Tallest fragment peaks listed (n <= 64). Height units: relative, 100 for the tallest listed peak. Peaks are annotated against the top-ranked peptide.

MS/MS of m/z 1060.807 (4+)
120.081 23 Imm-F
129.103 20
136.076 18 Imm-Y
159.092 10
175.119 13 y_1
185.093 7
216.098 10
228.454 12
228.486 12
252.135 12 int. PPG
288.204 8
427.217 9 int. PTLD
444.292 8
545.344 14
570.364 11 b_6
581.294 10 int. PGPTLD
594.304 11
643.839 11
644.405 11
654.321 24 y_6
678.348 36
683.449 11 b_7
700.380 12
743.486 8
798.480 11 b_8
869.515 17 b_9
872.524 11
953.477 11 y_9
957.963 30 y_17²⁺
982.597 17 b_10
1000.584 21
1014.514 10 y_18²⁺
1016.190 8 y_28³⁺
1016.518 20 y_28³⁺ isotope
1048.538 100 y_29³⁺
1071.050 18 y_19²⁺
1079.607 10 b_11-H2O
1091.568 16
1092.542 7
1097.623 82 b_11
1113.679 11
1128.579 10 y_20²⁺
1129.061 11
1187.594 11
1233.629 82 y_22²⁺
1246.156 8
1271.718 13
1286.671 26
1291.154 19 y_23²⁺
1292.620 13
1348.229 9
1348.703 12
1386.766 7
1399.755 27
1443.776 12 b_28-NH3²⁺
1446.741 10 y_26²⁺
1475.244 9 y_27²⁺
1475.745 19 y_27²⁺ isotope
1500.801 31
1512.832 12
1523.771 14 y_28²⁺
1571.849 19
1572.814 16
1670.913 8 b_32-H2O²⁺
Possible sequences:
1) KLAASVLDALDPPGPTLDPLDLLPYSETRLDALDSFGSTR 90%
Modifications: none; Monoisotopic mass: 4239.1951 Da; Backbone bonds with an ion: 18 of 39; Source protein: Zinc finger CCCH domain-containing protein 7B (ZC3H7B, Q9UGR2); Species: Homo sapiens; Order not fixed by the main ion series: K1-V6, P15-L17, P19-L20, P24-D31, A32-D34, S35-T39

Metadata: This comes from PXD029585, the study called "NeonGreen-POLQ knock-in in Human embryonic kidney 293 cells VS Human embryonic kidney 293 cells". The specimen is from Homo sapiens. The sample: strain: HEK-293T; material: nuclear extract; extract: mNeonGreen-Trap immunoprecipitation. The protease used was trypsin. Spectra from Orbitrap Exploris 480, fragmentation method HCD.